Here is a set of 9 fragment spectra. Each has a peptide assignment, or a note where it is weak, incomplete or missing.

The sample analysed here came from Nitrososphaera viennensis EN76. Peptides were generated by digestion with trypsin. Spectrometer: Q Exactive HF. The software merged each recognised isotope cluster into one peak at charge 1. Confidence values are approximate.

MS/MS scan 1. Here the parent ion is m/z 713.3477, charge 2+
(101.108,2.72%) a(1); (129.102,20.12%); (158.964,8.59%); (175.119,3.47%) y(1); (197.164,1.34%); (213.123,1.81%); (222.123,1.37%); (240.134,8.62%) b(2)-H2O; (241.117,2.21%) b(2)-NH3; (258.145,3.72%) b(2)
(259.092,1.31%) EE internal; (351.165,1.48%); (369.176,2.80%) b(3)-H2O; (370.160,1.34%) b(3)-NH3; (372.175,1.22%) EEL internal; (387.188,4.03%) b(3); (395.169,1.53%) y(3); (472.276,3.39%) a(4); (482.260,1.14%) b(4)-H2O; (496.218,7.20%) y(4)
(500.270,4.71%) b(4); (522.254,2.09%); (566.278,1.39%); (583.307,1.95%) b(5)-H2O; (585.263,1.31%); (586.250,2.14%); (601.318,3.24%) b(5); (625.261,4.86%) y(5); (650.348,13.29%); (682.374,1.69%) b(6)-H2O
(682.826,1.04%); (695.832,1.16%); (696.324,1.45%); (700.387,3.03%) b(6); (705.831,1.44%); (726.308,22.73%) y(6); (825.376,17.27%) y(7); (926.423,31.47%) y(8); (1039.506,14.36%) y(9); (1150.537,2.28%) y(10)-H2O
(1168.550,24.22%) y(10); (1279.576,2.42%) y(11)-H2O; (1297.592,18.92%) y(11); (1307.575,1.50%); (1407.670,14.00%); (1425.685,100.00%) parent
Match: KEELTVTETGM[+31.9898]R
Est. probability: 90%
Other candidates: none in contention

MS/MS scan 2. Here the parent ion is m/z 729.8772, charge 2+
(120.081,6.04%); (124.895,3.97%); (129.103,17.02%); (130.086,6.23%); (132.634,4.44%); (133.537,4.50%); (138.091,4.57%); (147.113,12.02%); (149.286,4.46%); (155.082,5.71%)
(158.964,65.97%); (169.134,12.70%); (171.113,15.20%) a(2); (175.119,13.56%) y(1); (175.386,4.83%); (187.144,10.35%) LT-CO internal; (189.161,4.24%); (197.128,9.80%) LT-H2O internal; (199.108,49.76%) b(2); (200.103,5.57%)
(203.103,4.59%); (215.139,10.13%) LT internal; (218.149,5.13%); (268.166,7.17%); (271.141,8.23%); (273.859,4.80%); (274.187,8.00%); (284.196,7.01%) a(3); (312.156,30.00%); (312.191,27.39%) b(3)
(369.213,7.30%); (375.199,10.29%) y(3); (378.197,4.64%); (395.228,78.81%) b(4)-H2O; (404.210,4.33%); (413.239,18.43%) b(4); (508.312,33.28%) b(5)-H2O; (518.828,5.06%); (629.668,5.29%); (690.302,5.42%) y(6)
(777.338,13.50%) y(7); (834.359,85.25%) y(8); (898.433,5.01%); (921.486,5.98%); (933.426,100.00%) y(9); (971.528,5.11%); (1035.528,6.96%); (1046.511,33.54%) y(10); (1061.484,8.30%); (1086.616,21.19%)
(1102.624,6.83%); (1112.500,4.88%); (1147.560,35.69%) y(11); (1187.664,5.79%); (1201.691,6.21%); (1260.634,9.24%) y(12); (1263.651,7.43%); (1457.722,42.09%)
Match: [+26.0157]-TALTIVGSAEDAER
Est. probability: 85%
Other candidates: none in contention

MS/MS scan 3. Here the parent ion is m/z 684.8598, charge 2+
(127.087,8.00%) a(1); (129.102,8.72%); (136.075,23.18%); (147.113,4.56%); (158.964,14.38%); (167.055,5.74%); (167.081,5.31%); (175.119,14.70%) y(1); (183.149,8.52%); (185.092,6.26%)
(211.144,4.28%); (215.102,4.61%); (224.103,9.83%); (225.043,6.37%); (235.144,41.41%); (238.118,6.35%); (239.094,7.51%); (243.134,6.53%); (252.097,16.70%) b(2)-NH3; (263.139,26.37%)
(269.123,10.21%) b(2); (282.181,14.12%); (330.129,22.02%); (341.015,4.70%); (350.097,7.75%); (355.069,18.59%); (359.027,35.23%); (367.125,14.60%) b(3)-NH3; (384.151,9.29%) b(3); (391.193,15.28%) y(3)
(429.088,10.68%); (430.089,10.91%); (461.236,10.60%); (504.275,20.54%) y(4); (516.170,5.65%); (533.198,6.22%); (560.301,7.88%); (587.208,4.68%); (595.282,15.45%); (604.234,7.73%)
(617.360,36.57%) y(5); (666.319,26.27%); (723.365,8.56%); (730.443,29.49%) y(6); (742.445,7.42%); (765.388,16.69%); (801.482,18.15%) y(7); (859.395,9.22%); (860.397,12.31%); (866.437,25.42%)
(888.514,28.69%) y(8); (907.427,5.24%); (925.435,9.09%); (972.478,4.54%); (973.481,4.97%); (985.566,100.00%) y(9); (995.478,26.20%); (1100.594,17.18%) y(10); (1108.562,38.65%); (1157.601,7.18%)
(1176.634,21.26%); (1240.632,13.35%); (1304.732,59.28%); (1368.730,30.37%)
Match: [+26.0157]-QNDPSAIILSER
Est. probability: 65%
Other candidates: none in contention

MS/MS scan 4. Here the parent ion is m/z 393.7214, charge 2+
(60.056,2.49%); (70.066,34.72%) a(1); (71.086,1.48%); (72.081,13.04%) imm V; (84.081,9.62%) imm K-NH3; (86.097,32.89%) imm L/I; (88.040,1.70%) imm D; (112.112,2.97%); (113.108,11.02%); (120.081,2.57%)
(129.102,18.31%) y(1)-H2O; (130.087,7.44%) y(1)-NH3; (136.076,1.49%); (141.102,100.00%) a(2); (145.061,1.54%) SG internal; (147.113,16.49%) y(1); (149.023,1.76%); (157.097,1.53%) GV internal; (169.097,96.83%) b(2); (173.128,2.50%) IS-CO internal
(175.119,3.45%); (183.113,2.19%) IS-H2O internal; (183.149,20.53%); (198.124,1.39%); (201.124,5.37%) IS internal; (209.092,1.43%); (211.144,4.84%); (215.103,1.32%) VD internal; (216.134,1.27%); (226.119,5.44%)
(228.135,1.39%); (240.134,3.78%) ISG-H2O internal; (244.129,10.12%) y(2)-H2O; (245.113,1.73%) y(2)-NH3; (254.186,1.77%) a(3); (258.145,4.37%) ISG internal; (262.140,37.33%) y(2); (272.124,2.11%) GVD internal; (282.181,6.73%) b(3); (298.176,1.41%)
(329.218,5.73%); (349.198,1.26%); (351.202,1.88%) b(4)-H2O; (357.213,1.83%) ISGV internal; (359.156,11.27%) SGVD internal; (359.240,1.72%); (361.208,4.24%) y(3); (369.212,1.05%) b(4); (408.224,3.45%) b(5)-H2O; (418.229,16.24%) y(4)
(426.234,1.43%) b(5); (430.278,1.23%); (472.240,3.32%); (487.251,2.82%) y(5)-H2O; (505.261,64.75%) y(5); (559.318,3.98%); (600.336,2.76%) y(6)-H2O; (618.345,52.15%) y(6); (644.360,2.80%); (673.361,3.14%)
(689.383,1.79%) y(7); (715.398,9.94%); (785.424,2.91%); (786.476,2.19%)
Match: [+26.0157]-AAISGVDK
Est. probability: 85%
Other candidates: none in contention

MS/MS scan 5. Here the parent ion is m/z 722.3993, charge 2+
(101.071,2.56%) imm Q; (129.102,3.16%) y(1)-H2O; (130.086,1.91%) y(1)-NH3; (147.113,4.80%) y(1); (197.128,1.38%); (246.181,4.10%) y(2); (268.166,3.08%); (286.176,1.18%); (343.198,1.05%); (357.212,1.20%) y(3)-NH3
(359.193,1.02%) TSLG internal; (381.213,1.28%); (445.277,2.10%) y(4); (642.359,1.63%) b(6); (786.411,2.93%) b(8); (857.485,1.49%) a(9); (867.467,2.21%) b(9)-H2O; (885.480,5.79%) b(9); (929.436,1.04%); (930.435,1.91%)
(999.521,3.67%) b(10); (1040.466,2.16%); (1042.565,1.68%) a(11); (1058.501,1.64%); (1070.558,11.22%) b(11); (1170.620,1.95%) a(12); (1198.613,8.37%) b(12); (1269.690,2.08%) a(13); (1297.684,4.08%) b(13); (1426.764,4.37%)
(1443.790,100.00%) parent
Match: [+26.0157]-RGTTSLGSVNAQVK
Est. probability: 60%
Other candidates: none in contention

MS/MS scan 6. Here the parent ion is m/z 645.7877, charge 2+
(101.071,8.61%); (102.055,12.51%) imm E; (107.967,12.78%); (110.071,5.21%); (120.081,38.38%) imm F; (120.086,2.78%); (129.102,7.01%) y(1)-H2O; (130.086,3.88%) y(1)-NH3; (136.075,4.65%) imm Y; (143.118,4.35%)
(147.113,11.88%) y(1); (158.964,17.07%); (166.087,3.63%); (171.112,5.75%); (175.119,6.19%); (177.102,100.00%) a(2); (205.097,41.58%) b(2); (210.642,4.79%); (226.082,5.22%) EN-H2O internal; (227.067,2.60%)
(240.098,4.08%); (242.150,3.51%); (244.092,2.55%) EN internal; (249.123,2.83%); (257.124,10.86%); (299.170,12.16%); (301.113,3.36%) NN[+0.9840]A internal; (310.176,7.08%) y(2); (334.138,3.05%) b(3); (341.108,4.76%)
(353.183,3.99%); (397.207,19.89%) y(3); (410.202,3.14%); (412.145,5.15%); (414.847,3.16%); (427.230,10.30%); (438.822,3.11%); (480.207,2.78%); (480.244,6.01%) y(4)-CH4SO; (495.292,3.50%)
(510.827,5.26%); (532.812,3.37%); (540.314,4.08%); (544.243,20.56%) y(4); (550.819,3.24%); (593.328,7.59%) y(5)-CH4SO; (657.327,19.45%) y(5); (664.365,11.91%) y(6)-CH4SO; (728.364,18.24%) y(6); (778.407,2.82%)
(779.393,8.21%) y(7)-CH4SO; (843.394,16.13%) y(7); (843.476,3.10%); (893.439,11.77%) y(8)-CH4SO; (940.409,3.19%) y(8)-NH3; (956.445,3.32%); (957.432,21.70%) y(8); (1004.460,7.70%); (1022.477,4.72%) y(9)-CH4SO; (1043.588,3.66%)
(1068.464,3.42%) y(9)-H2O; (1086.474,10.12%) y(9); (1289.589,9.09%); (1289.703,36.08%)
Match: GFENN[+0.9840]ALM[+15.9949]SYK
Est. probability: 98%
Other candidates: none in contention

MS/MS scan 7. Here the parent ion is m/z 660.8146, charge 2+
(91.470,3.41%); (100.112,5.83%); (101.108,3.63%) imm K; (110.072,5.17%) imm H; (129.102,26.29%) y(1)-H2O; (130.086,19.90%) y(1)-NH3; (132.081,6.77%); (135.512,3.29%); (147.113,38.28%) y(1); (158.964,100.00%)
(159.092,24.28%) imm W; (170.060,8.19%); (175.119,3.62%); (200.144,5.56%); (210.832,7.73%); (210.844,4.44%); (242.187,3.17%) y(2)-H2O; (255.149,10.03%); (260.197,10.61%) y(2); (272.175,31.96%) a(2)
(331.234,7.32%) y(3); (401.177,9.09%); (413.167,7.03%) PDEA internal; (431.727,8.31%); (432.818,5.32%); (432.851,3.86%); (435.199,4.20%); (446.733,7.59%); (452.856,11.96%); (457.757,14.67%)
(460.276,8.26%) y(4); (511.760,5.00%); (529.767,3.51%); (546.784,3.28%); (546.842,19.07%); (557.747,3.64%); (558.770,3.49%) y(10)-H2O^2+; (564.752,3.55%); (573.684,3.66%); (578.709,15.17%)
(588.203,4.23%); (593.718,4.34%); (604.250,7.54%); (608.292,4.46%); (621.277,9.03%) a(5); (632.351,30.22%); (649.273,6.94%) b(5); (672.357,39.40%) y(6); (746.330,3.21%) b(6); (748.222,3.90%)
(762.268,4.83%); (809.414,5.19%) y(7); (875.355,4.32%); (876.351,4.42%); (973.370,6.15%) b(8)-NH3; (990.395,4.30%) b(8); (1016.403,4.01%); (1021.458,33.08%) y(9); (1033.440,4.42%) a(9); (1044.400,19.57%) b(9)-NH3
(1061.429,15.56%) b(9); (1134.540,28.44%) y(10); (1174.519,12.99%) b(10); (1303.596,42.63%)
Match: WIN[-17.0265]DHPDEALK
Est. probability: 75%
Other candidates: none in contention

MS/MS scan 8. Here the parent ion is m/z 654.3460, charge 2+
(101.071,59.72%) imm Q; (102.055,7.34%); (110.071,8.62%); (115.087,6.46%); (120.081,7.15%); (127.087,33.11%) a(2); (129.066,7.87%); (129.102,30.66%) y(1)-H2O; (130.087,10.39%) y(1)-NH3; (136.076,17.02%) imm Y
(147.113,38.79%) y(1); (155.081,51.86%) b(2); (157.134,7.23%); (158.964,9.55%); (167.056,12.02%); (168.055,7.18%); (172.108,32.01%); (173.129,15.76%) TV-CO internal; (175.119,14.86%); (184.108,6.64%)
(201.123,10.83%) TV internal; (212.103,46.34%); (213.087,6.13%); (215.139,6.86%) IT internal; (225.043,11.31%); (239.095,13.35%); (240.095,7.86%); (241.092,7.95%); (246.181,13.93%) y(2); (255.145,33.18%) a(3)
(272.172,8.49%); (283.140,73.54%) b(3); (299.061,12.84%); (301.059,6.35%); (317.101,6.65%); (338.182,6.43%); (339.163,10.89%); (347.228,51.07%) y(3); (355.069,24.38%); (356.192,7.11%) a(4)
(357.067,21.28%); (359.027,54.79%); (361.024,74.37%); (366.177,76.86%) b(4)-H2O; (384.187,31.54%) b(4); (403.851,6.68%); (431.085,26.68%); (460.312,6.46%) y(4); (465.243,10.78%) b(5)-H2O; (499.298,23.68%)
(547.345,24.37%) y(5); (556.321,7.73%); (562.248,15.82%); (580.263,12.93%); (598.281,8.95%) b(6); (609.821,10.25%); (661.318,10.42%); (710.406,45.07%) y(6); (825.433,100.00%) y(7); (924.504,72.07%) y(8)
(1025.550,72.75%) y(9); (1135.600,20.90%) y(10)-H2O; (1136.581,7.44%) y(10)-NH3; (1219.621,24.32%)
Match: [+26.0157]-AGQTVDYSITVK
Est. probability: 85%
Other candidates: none in contention

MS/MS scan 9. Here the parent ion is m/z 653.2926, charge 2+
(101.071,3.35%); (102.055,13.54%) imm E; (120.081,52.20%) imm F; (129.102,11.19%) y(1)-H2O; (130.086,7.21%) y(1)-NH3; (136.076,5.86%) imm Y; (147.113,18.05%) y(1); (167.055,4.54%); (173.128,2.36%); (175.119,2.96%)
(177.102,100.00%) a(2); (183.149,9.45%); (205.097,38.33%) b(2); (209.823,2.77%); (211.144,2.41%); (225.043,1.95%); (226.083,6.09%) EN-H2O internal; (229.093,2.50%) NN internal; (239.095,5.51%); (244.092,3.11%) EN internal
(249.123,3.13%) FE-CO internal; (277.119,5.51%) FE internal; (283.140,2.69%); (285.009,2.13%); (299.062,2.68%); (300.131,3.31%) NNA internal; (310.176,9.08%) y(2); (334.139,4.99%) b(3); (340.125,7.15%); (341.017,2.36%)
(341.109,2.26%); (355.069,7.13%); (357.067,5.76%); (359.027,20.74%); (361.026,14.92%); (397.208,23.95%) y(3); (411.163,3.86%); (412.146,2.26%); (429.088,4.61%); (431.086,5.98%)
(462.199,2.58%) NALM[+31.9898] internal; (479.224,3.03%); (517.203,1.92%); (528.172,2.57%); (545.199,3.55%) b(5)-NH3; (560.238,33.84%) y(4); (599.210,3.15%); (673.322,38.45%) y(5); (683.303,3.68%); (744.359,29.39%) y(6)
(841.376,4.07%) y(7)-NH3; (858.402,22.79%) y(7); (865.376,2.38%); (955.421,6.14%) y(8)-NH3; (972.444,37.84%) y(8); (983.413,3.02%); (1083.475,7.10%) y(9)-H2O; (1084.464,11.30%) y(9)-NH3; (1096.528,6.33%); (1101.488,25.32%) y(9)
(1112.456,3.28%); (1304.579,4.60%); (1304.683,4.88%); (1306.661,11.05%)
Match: GFENNALM[+31.9898]SYK
Est. probability: 90%
Other candidates: none in contention